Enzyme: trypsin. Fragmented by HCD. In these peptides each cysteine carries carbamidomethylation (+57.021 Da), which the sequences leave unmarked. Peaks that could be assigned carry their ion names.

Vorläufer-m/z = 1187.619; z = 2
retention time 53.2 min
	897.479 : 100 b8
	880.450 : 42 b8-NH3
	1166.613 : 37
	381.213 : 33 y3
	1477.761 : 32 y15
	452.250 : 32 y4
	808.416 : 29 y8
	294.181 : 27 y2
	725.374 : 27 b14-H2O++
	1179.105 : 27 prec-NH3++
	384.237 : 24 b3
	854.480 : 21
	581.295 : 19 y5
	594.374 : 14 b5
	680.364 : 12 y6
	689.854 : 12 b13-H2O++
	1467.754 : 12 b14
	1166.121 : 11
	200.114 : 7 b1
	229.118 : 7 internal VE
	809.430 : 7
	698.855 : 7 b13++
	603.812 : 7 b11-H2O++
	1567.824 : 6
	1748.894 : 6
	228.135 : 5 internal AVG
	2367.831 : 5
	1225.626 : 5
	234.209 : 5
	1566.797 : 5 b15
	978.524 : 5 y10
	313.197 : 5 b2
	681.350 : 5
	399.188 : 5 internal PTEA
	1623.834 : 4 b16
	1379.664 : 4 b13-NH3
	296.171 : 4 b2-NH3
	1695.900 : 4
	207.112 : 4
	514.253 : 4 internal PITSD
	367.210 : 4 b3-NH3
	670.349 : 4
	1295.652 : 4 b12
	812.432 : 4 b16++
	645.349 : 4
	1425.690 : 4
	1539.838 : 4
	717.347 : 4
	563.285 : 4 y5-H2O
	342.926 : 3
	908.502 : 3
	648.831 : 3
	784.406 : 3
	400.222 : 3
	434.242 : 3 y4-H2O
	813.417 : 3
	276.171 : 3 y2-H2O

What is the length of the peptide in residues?
23 residues long.

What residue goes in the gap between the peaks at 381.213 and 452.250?
The gap comes to 71.037. The residue that fits is alanine (A), residue mass 71.037.

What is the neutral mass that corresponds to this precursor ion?
Taking the proton mass 1.00728 off the m/z and then multiplying by 2 gives 2373.223 Da.

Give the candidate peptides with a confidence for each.
[+43.0058]-RLAPITSDPTEATAVGAVEASFK
Probability correct: 99%

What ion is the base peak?
For m/z 897.479, the assignment is b8: the first 8 residues (RLAPITSD), charge 1+.